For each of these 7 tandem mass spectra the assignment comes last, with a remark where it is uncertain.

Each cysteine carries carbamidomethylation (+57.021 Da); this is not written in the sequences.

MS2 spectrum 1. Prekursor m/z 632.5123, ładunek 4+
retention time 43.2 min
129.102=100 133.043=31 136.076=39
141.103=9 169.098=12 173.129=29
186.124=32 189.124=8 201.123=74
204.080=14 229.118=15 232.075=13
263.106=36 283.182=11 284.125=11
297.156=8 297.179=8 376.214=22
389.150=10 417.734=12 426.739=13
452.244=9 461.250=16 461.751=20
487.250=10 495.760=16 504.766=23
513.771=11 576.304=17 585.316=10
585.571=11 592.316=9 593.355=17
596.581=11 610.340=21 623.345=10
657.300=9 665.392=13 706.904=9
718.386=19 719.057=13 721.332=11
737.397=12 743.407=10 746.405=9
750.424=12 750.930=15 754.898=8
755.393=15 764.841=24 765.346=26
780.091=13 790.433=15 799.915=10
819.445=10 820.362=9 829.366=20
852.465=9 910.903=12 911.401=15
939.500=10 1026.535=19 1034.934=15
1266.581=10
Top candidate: DLCASCYESGATTTRHTTDHPM[Oxidation]
Conf.: 0.90
Elemental formula: C100H155N31O40S3
Precursor mass error: -0.3 ppm
Precursor neutral mass: 2526.020 Da
Cleavage: one end was not made by the enzyme
Peaks accounted for: 133.043: imm. C(cam) | 136.076: imm. Y | 201.123: a2 | 229.118: b2 | 263.106: y2 | 389.150: b3 | 657.300: y11 2+ | 721.332: y13 2+ | 764.841: y14 2+ | 765.346: y14 2+ M+1 | 820.362: y15-H2O 2+ | 829.366: y15 2+ | 910.903: y16 2+ | 911.401: y16 2+ M+1

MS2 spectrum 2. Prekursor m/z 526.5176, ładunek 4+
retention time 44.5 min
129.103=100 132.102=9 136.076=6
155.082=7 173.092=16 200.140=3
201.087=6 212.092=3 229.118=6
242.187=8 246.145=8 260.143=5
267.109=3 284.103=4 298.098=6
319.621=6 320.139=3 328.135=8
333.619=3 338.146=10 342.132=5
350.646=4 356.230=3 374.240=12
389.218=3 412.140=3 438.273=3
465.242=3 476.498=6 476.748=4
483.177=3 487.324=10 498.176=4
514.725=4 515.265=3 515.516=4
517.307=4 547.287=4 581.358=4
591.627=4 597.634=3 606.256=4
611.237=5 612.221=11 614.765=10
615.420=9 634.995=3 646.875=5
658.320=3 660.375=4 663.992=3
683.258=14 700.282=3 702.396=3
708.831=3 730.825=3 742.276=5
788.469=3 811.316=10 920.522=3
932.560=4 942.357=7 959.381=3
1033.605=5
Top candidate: AEHCNAQMKTGPYKIKNL
Conf.: 0.99
Elemental formula: C90H147N27O27S2
Precursor mass error: +0.6 ppm
Precursor neutral mass: 2102.041 Da
Cleavage: one end was not made by the enzyme
Peaks accounted for: 132.102: y1 | 136.076: imm. Y | 155.082: internal-GP | 173.092: a2 | 201.087: b2 | 229.118: y2-NH3 | 242.187: internal-KI | 246.145: y2 | 260.143: internal-MK | 267.109: internal-EH | 298.098: b5-NH3 2+ | 320.139: b3-H2O | 333.619: b6-NH3 2+ | 338.146: b3 | 342.132: b6 2+ | 356.230: y3-H2O | 374.240: y3 | 389.218: internal-PYK | 412.140: internal-HCN | 438.273: y7 2+ | 476.498: y16 4+ | 476.748: y16 4+ M+1 | 483.177: internal-HCNA | 487.324: y4 | 498.176: b4 | 517.307: y9 2+ | 581.358: y10 2+ | 606.256: b11-NH3 2+ | 612.221: b5 | 614.765: b11 2+ | 615.420: y5 | 634.995: y16 3+ | 646.875: y11 2+ | 683.258: b6 | 702.396: y12-NH3 2+ | 811.316: b7 | 932.560: y8 | 942.357: b8 | 1033.605: y9

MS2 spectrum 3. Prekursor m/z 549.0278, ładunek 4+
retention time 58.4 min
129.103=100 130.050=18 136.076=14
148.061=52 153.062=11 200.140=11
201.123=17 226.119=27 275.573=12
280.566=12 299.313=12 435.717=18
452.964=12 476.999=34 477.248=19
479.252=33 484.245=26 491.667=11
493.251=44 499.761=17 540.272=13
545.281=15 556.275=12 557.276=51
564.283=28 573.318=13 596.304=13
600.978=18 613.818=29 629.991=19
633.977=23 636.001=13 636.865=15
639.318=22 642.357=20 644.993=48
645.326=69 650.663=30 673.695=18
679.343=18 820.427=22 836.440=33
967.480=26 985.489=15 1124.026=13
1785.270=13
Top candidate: DKADRVYHQLMGHRPQLE
Conf.: 0.90
Elemental formula: C94H149N31O28S
Precursor mass error: -4.0 ppm
Precursor neutral mass: 2192.082 Da
Cleavage: one end was not made by the enzyme
Peaks accounted for: 130.050: y1-H2O | 136.076: imm. Y | 148.061: y1 | 200.140: internal-KA | 226.119: b2-H2O | 484.245: y8 2+ | 493.251: b8 2+ | 557.276: b9 2+ | 596.304: y10-NH3 2+ | 613.818: b10 2+ | 642.357: y5 | 644.993: b16 3+ | 645.326: b16 3+ M+1 | 650.663: y16 3+ | 679.343: b11 2+ | 836.440: y7 | 967.480: y8 | 985.489: b8

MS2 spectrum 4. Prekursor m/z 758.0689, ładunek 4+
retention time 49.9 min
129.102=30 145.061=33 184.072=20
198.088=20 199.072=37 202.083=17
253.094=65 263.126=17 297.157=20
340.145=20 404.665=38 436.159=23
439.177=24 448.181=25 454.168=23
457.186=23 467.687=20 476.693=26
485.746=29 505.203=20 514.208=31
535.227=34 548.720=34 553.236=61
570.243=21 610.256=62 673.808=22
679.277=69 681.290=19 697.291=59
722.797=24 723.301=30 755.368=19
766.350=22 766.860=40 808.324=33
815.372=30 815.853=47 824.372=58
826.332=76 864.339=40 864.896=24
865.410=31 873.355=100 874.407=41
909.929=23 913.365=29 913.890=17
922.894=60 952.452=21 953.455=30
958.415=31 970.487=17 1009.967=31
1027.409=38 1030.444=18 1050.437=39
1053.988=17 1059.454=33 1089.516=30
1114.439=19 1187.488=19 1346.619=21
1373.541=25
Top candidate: DHGGSVGSESGGSAVDSVAGEHSVSGRSS[Phospho]AYG
Conf.: 0.45
Lower-ranked matches: DHGGSVGSESGGSAVDSVAGEHSVSGRS[Phospho]SAYG - 0.35; DHGGSVGSESGGSAVDSVAGEHSVS[Phospho]GRSSAYG - 0.15
Precursor neutral mass: 3028.246 Da
Peaks accounted for (first sequence): 145.061: internal-GS | 184.072: b4 2+ | 202.083: internal-GGS | 253.094: b2 | 340.145: b8-H2O 2+ | 404.665: b9-H2O 2+ | 436.159: b5-H2O | 448.181: b10-H2O 2+ | 454.168: b5 | 457.186: b10 2+ | 476.693: b11-H2O 2+ | 505.203: b12-H2O 2+ | 514.208: b12 2+ | 535.227: b6-H2O | 548.720: b13-H2O 2+ | 553.236: b6 | 610.256: b7 | 673.808: y14-H3PO4 2+ | 679.277: b8-H2O | 697.291: b8 | 722.797: y14 2+ | 723.301: y14 2+ M+1 | 766.350: y8-H3PO4 | 766.860: y16-H3PO4 2+ | 808.324: b9-H2O | 815.853: y16 2+ | 824.372: y17-H3PO4 2+ | 826.332: b9 | 865.410: y9-H3PO4 | 873.355: y17 2+ | 913.365: b10 | 913.890: y18-H2O 2+ | 922.894: y18 2+ | 952.452: y10-H3PO4 | 958.415: y19 2+ | 1009.967: y22-H3PO4 2+ | 1027.409: b12 | 1030.444: y21 2+ | 1050.437: y10 | 1089.516: y11-H3PO4 | 1114.439: b13 | 1187.488: y11 | 1346.619: y14-H3PO4 | 1373.541: y13

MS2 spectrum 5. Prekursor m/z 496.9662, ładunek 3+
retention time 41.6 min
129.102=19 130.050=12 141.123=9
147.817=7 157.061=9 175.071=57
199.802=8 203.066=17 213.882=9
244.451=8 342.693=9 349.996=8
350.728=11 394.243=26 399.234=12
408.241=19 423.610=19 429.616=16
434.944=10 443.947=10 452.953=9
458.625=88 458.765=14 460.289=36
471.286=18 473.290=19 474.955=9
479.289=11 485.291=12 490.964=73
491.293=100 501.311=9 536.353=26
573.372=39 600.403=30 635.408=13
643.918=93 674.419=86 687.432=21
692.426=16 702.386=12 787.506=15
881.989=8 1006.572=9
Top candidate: DSSKRKLTLTRLA
Conf.: 0.99
Elemental formula: C63H117N21O20
Precursor mass error: -1.1 ppm
Precursor neutral mass: 1487.877 Da
Cleavage: one end was not made by the enzyme
Peaks accounted for: 175.071: a2 | 203.066: b2 | 342.693: b6-H2O 2+ | 399.234: b7-H2O 2+ | 408.241: b7 2+ | 429.616: y11 3+ | 458.625: y12 3+ | 458.765: b8 2+ | 460.289: y4 | 490.964: precursor-H2O 3+ | 491.293: precursor-NH3 3+ | 536.353: y9 2+ | 573.372: y5 | 600.403: y10 2+ | 635.408: y11-NH3 2+ | 643.918: y11 2+ | 674.419: y6 | 687.432: y12 2+ | 702.386: b6 | 787.506: y7

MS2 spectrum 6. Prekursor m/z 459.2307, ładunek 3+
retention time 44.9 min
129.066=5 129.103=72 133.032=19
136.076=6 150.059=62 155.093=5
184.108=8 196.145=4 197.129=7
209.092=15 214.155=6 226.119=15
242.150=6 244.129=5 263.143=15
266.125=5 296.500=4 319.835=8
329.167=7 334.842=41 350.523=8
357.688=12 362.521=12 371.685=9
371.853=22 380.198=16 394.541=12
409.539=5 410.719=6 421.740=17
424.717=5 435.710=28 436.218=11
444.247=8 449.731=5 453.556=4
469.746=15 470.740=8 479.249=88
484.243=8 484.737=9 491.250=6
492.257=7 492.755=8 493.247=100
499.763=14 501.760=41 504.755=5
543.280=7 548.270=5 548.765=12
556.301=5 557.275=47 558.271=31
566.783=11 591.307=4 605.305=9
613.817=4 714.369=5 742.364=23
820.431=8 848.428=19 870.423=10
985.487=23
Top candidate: DKADRVYHQLM
Conf.: 0.98
Elemental formula: C59H94N18O18S
Precursor mass error: -0.8 ppm
Precursor neutral mass: 1374.670 Da
Cleavage: one end was not made by the enzyme
Peaks accounted for: 136.076: imm. Y | 150.059: y1 | 226.119: b2-H2O | 244.129: b2 | 263.143: y2 | 424.717: b7 2+ | 453.556: precursor-NH3 3+ | 484.243: b8-H2O 2+ | 484.737: b8-NH3 2+ | 493.247: b8 2+ | 548.270: b9-H2O 2+ | 548.765: b9-NH3 2+ | 556.301: internal-RVYH | 557.275: b9 2+ | 558.271: y9-NH3 2+ | 566.783: y9 2+ | 605.305: b10-NH3 2+ | 613.817: b10 2+ | 820.431: a7 | 848.428: b7 | 985.487: b8

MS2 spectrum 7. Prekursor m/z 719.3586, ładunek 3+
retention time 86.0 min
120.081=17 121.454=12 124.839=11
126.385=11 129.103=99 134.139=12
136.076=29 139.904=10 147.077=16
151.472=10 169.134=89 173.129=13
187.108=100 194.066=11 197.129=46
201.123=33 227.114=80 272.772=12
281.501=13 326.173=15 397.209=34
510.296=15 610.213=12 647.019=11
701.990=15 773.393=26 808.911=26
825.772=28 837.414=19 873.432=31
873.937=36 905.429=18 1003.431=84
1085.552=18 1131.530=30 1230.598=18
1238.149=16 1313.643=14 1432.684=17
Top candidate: DVPVEALTTVKPYCNEIHA
Conf.: 0.90
Elemental formula: C95H150N24O31S
Precursor mass error: -3.7 ppm
Precursor neutral mass: 2155.054 Da
Cleavage: one end was not made by the enzyme
Peaks accounted for: 136.076: imm. Y | 169.134: internal-VP-CO | 173.129: internal-TV-CO | 187.108: a2 | 197.129: internal-VP | 201.123: internal-TV | 227.114: y2 | 326.173: internal-PVE | 397.209: internal-PVEA | 510.296: internal-PVEAL | 773.393: y13 2+ | 808.911: y14 2+ | 873.432: y15 2+ | 873.937: y15 2+ M+1 | 1003.431: y8 | 1131.530: y9 | 1230.598: y10 | 1313.643: y11-H2O | 1432.684: y12

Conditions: Proteolytic enzyme: Asp-N. The mass spectrometer used was Orbitrap Exploris 480, with HCD as the fragmentation method.